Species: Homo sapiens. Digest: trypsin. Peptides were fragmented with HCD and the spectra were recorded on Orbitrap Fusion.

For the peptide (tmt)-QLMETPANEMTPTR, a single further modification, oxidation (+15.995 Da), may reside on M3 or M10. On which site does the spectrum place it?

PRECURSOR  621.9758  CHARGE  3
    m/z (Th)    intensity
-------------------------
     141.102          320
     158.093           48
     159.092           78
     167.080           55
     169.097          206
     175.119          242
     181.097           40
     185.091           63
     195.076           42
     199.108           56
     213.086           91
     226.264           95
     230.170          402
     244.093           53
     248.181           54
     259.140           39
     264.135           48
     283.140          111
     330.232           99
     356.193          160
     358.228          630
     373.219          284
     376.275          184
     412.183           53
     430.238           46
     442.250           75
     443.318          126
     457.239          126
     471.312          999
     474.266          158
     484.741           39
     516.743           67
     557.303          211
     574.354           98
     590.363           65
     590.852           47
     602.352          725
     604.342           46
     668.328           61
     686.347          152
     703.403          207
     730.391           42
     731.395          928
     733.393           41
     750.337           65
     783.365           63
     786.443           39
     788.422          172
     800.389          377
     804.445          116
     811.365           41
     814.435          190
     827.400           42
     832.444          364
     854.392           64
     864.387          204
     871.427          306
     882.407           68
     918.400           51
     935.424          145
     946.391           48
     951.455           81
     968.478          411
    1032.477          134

Checked against b3 at 602.352, b4 at 731.395 and b5 at 832.444: M10 fits, no fit for M3. The answer is M10, corresponding to (tmt)-QLMETPANEM(ox)TPTR.

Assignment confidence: confident
Matched peaks:
| m/z | ion |
|---|---|
| 175.119 | y1 |
| 373.219 | y3 |
| 474.266 | y4 |
| 750.337 | y6 |
| 864.387 | y7 |
| 935.424 | y8 |
| 1032.477 | y9 |
| 516.743 | y9++ |
| 358.228 | b1 |
| 471.312 | b2 |
| 602.352 | b3 |
| 731.395 | b4 |
| 832.444 | b5 |
| 158.093 | y1-NH3 |
| 259.140 | y2-NH3 |
| 356.193 | y3-NH3 |
| 457.239 | y4-NH3 |
| 557.303 | y5-CH4SO |
| 686.347 | y6-CH4SO |
| 800.389 | y7-CH4SO |
| 871.427 | y8-CH4SO |
| 918.400 | y8-NH3 |
| 968.478 | y9-CH4SO |
| 484.741 | y9-CH4SO++ |
| 814.435 | b5-H2O |
| 330.232 | a1 |
| 443.318 | a2 |
| 574.354 | a3 |
| 703.403 | a4 |
| 804.445 | a5 |
| 141.102 | internal PA-CO |
| 169.097 | internal PA |
| 181.097 | internal TP-H2O |
| 199.108 | internal TP |
| 244.093 | internal NE |
| 283.140 | internal PAN |
| 412.183 | internal PANE |
| 230.170 | whole tag |